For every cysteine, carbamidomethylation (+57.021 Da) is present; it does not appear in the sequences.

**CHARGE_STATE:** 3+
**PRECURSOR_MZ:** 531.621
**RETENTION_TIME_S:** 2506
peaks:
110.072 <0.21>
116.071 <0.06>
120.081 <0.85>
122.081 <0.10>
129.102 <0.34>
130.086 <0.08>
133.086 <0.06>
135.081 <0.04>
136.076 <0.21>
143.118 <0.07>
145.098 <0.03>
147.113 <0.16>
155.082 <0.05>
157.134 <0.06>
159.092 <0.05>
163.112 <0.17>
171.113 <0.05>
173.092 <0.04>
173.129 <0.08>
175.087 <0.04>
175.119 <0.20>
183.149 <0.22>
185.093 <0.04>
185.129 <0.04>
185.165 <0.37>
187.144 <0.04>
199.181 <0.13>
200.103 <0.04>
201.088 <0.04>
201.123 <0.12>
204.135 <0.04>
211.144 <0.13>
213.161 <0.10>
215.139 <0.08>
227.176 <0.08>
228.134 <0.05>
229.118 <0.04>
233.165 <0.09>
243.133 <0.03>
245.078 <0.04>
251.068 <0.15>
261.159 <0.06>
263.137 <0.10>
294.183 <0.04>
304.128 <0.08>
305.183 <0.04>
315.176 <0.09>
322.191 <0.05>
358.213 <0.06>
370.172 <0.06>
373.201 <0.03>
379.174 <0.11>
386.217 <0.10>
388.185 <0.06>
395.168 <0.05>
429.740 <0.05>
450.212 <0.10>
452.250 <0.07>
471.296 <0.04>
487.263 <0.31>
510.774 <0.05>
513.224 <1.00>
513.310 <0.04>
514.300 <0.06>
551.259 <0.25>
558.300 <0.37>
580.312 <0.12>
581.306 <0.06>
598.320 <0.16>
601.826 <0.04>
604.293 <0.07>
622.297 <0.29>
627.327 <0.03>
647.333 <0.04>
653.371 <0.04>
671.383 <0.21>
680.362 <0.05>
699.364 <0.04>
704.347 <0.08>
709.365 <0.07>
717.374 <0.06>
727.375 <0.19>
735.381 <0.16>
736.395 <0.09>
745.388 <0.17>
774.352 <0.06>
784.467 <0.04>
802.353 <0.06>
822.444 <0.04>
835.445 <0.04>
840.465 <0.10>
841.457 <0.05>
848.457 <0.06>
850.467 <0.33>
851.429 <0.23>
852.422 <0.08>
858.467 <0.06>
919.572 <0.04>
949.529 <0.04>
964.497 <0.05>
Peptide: QASTPIFLLATAGM[Oxidation]R
Assignment confidence: 99%
Other possibilities: none
Mods: oxidation on M14; Theoretical neutral mass: 1591.8392 Da; Cleavages seen: 10 of 14; Observed mass: 1591.841 Da
Peak assignments: 120.081 is immonium F; 558.300 is y6-CH4SO; 487.263 is y5-CH4SO; 622.297 is y6; 551.259 is y5; 671.383 is y7-CH4SO; 175.119 is y1; 727.375 is b7-H2O; 745.388 is b7; 598.320 is b6; 735.381 is y7; 580.312 is b6-H2O; 379.174 is y3; 450.212 is y4; 840.465 is b8-H2O; 386.217 is y4-CH4SO; 315.176 is y3-CH4SO; 604.293 is y6-H2O; 388.185 is b4; 717.374 is y7-H2O; 358.213 is PIF internal; 370.172 is b4-H2O; 858.467 is b8; 848.457 is y8; 784.467 is y8-CH4SO; 200.103 is b2; 471.296 is PIFL internal

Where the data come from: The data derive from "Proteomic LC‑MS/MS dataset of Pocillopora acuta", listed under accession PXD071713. Organism of origin: Pocillopora acuta. Experimental condition: material: whole larvae (pool of 10); time: stage 4 settler. Digestion enzyme: trypsin. MS instrument: Q Exactive HF | fragmentation: HCD.